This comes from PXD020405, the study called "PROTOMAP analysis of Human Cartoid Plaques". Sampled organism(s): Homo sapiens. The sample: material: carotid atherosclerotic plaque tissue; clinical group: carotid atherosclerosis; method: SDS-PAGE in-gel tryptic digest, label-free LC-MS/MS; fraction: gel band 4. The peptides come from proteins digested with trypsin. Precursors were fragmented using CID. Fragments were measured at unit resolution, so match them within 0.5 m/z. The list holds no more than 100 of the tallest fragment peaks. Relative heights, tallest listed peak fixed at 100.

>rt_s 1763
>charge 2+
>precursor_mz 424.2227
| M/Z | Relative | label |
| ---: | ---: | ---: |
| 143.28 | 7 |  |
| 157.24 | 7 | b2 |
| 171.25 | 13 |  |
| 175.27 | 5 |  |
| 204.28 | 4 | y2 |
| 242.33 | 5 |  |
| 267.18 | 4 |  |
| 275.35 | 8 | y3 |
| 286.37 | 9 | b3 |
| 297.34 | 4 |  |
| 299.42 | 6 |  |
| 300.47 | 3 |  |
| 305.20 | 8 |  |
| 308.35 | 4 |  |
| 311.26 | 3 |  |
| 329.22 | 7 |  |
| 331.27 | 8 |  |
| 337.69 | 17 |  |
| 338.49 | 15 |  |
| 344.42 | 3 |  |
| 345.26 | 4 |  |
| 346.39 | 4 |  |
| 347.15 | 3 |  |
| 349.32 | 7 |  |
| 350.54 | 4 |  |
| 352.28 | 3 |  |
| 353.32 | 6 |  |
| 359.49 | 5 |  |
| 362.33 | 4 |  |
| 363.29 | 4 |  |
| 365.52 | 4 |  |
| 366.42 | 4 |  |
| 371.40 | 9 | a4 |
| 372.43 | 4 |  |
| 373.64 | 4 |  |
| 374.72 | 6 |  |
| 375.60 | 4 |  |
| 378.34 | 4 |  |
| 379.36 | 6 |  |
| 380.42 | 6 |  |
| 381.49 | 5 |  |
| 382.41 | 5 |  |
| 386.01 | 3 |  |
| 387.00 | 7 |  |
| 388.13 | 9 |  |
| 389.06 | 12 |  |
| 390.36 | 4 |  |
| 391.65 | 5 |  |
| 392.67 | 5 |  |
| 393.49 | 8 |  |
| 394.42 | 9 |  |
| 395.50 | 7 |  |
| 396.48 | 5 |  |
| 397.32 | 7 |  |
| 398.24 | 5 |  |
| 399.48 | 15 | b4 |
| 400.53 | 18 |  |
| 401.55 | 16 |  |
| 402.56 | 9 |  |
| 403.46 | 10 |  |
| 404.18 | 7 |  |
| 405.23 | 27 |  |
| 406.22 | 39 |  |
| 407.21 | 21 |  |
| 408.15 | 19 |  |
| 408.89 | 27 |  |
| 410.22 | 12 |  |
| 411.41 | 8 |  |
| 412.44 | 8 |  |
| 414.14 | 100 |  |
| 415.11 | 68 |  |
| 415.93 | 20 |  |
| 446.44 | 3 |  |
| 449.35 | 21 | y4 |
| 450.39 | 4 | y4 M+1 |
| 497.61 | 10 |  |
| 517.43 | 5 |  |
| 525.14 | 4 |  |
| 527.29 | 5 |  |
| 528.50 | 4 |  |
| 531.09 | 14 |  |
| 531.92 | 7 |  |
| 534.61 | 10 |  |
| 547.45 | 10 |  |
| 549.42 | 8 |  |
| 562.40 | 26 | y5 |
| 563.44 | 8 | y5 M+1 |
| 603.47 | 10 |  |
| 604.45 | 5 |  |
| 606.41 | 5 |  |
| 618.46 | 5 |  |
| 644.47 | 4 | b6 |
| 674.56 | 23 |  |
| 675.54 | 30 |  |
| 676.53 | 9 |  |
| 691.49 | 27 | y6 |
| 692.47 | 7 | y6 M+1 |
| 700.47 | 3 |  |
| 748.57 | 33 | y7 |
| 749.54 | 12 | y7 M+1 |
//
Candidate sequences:
#1 VGELC[+71.0371]AGK, probability 90%
Modified residues: propionamide on C5 | Formula: C35H62N10O12S | Monoisotopic mass: 846.4269 Da | Intensity explained: 18% | Bond coverage: 6 of 7 | Protein's organism: Homo sapiens | Observed mass: 846.431 Da | Residues the ladder does not order: G7-K8